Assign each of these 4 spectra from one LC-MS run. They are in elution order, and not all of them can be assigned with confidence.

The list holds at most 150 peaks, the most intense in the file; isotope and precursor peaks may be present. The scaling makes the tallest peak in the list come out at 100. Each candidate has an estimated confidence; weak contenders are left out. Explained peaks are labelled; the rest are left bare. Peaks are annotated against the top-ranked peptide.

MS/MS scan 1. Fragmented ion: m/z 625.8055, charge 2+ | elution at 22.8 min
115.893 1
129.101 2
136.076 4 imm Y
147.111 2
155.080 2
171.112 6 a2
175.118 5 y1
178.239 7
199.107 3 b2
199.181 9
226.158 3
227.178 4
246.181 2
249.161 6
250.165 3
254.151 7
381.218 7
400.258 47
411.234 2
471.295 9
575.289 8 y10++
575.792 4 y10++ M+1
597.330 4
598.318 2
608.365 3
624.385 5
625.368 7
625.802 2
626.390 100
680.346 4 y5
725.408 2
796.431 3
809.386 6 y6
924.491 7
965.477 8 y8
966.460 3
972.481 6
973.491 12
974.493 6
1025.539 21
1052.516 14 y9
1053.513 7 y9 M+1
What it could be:
- TPSGVENLYDR (95%)
Source protein: Uncharacterized protein (I4F81_001019, A0ACC3BL36) | Observed mass: 1249.596 Da
Probable co-eluting peptide: LITGAAQSVYTK, charge 2, m/z 626.35; its peaks: 227.178 b2 | 597.330 y5 | 796.431 y7 | 924.491 y9 | 1025.539 y10

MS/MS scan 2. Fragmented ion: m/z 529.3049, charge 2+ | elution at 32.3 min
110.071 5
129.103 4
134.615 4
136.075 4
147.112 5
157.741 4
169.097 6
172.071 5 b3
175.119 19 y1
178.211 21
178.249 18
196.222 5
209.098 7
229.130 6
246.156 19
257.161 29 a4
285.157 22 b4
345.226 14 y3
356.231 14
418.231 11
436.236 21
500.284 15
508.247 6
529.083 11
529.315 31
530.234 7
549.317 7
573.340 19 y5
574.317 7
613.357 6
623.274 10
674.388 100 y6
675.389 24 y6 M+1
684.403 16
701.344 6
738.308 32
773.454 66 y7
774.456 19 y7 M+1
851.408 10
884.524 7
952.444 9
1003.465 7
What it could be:
- GGGLVTVEGLR (95%)
Observed mass: 1056.595 Da

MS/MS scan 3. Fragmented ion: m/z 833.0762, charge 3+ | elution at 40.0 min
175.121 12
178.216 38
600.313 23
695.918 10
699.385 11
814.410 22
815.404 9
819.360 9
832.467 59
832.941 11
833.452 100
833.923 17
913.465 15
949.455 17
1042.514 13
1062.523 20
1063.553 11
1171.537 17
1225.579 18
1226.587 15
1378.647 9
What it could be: no reliable match
Observed mass: 2496.207 Da

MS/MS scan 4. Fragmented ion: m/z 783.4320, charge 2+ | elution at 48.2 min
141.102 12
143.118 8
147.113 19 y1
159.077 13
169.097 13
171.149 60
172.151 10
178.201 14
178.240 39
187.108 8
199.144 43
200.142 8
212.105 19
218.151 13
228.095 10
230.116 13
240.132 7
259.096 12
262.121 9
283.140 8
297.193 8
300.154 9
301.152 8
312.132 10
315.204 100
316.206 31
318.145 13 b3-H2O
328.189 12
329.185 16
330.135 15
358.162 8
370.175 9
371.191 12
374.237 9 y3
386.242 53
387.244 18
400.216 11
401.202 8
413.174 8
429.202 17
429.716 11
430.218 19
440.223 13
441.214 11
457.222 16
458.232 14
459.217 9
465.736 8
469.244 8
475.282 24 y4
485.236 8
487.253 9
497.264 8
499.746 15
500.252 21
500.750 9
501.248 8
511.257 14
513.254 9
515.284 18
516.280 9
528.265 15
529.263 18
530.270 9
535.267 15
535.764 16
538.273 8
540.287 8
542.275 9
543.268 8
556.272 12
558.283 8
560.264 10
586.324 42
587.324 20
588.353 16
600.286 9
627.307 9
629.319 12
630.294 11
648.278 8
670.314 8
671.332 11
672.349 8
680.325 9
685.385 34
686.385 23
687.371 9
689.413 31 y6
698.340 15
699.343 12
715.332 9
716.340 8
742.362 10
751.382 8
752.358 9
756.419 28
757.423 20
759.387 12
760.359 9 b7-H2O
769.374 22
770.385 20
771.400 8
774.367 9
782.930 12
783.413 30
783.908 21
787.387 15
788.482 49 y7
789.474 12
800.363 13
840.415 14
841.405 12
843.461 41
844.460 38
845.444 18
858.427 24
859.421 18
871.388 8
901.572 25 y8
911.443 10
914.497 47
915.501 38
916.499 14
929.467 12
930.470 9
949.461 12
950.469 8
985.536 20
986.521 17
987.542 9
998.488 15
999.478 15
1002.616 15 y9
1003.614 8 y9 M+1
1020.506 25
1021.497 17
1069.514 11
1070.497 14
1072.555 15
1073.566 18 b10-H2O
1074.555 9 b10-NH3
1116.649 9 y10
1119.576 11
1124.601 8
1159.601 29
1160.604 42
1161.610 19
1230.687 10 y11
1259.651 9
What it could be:
- STFNNTIVTITNLK (90%)
Observed mass: 1564.849 Da

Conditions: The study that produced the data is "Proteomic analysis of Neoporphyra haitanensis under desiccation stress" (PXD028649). The sample was sourced from Pyropia haitanensis. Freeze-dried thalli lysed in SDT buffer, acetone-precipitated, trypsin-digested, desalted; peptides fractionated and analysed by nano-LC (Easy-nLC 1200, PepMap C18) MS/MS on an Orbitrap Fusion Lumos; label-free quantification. Sample details: material: thalli; treatment: hydrated (control). The digesting enzyme was trypsin. The instrument in this experiment was Orbitrap Fusion Lumos; ions were fragmented by HCD.